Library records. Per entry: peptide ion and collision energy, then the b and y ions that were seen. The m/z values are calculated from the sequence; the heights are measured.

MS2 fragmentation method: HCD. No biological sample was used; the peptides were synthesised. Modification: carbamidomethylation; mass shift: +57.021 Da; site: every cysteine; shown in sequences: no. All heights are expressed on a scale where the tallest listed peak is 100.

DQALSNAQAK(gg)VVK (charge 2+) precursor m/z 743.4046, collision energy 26
* 1058.595   100 = y9
* 315.130   88 = b3
* 244.093   52 = b2
* 1171.679   39 = y10
* 971.563   34 = y8
* 1242.716   26 = y11
* 857.520   23 = y7
* 621.862   22 = y11++
* 428.214   20 = b4
* 786.483   18 = y6
* 658.425   15 = y5
* 345.250   13 = y3
* 586.343   11 = y10++
* 147.113   10 = y1
* 246.181   9 = y2
* 700.326   9 = b7
* 515.246   8 = b5
* 587.388   8 = y4
* 1141.560   5 = b10
* 1240.628   5 = b11
* 1339.696   4 = b12
* 620.818   3 = b11++
* 685.891   3 = y12++
* 899.422   3 = b9

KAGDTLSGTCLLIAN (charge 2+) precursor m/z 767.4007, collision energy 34
* 1104.535   100 = b11
* 204.098   76 = y2
* 1217.620   75 = b12
* 133.061   74 = y1
* 991.451   59 = b10
* 586.320   29 = b6
* 831.421   21 = b9
* 473.235   17 = b5
* 496.229   17 = b10++
* 317.182   13 = y3
* 673.352   13 = b7
* 552.771   12 = b11++
* 1330.703   11 = b13
* 372.188   9 = b4
* 416.214   8 = b9++
* 730.373   8 = b8
* 609.313   4 = b12++

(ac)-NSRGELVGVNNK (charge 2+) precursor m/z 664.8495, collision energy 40
* 586.258   100 = b5
* 855.432   95 = b8
* 699.342   80 = b6
* 261.156   60 = y2
* 147.113   43 = y1
* 400.194   34 = b3
* 375.199   25 = y3
* 798.410   21 = b7
* 1068.543   15 = b10
* 954.500   12 = b9
* 244.093   10 = b2
* 531.289   8 = y5
* 457.215   7 = b4
* 474.267   3 = y4
* 630.357   3 = y6
* 1182.586   3 = b11
* 399.709   2 = b7++